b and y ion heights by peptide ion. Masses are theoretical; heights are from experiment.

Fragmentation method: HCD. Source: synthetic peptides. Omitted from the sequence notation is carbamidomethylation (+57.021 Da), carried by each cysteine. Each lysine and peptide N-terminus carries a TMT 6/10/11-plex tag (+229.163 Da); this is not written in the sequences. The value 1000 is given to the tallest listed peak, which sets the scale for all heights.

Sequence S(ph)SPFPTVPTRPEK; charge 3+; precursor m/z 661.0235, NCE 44
301.689 : 90 <y3++>, 376.276 : 630 <y1>, 379.740 : 50 <y4++>, 397.169 : 220 <b1>, 478.790 : 200 <y6++>, 484.201 : 80 <b2>, 505.318 : 120 <y2>, 528.324 : 60 <y7++>,
578.848 : 30 <y8++>, 602.371 : 1000 <y3>, 627.374 : 450 <y9++>, 700.909 : 80 <y10++>, 728.322 : 190 <b4>, 749.435 : 190 <y11++>, 792.951 : 60 <y12++>, 956.573 : 270 <y6>,
1055.641 : 40 <y7>, 1156.689 : 40 <y8>, 1253.741 : 280 <y9>, 1400.810 : 40 <y10>

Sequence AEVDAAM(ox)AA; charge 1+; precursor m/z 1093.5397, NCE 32
301.207 : 140 <b1>, 308.127 : 20 <y3>, 430.250 : 390 <b2>, 529.318 : 270 <b3>, 644.345 : 1000 <b4>, 715.382 : 540 <b5>, 786.419 : 660 <b6>, 933.455 : 180 <b7>,
1004.492 : 80 <b8>

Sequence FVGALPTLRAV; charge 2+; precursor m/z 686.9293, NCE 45
118.086 : 50 <y1>, 189.123 : 50 <y2>, 345.224 : 80 <y3>, 377.239 : 730 <b1>, 476.307 : 250 <b2>, 533.328 : 400 <b3>, 592.871 : 90 <b9++>, 604.366 : 1000 <b4>,
656.409 : 260 <y6>, 717.450 : 880 <b5>, 897.552 : 410 <y9>, 915.550 : 170 <b7>, 996.620 : 290 <y10>

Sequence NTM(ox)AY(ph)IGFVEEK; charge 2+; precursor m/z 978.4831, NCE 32
344.213 : 590 <b1>, 376.276 : 1000 <y1>, 445.261 : 520 <b2>, 505.318 : 620 <y2>, 592.296 : 240 <b3>, 634.361 : 570 <y3>, 663.333 : 160 <b4>, 733.429 : 300 <y4>,
880.498 : 150 <y5>, 1019.447 : 160 <b6>, 1050.603 : 280 <y7>, 1076.469 : 40 <b7>, 1223.537 : 80 <b8>, 1293.633 : 170 <y8>, 1322.605 : 40 <b9>, 1364.670 : 190 <y9>,
1451.648 : 70 <b10>, 1511.705 : 50 <y10>, 1580.691 : 60 <b11>, 1612.753 : 50 <y11>

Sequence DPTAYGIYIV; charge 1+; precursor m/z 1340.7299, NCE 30
345.197 : 630 <b1>, 442.250 : 40 <b2>, 543.298 : 170 <b3>, 614.335 : 520 <b4>, 727.403 : 10 <y6>, 777.398 : 600 <b5>, 834.419 : 700 <b6>, 947.504 : 1000 <b7>,
996.540 : 110 <y9>, 1110.567 : 820 <b8>, 1223.651 : 520 <b9>

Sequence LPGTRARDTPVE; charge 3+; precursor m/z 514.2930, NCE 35
148.060 : 714 <y1>, 247.129 : 143 <y2>, 343.254 : 449 <b1>, 344.182 : 367 <y3>, 377.742 : 204 <b5++>, 445.229 : 837 <y4>, 472.251 : 41 <y8++>, 491.311 : 143 <b7++>,
497.328 : 61 <b3>, 522.775 : 20 <y9++>, 548.825 : 1000 <b8++>, 598.376 : 20 <b4>, 599.349 : 41 <b9++>, 599.812 : 286 <y11++>, 647.875 : 41 <b10++>, 697.409 : 41 <b11++>,
787.394 : 61 <y7>

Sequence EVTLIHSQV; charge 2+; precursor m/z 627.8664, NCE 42
118.086 : 20 <y1>, 246.145 : 20 <y2>, 359.213 : 150 <b1>, 458.281 : 240 <b2>, 461.782 : 70 <b6++>, 470.236 : 40 <y4>, 505.298 : 60 <b7++>, 559.329 : 680 <b3>,
569.327 : 20 <b8++>, 672.413 : 1000 <b4>, 785.497 : 550 <b5>